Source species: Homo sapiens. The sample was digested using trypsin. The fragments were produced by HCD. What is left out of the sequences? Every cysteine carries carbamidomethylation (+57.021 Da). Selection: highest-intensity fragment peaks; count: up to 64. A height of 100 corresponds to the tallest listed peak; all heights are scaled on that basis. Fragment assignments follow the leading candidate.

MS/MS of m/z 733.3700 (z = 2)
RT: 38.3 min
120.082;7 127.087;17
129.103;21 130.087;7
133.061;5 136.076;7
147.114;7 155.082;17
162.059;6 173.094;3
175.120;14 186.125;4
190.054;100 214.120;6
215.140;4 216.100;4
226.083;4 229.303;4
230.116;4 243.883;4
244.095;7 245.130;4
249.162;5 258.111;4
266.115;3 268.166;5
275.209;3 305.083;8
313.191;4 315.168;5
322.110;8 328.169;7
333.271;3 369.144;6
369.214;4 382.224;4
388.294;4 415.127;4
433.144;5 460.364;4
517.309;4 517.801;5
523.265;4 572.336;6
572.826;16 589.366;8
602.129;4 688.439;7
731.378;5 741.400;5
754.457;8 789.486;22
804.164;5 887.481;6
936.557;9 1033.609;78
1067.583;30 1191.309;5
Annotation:
190.054: b1
1033.609: y9
789.486: y7
129.103: y1-18
572.826: y10-17^2+
936.557: y8
305.083: b2
589.366: y5
120.082: imm. F
130.087: y1-17
147.114: y1
688.439: y6
244.095: int(DQ)
162.059: a1
214.120: int(VN)
369.144: b3-64
433.144: b3
315.168: int(TVN)
415.127: b3-18
388.294: y3
517.309: y9^2+
186.125: int(VN-28)
216.100: int(DQ-28)
245.130: int(PF)
275.209: y2
Shortlist:
1. (+42.01)-M(+15.99)DQPFTVNSLKK (confidence 90%)
Modified residues: acetylation on the N-terminus and oxidation on M1; Elemental formula: C64H104N16O21S; Share of listed intensity explained: 62%; Species: Homo sapiens; Observed mass: 1464.725 Da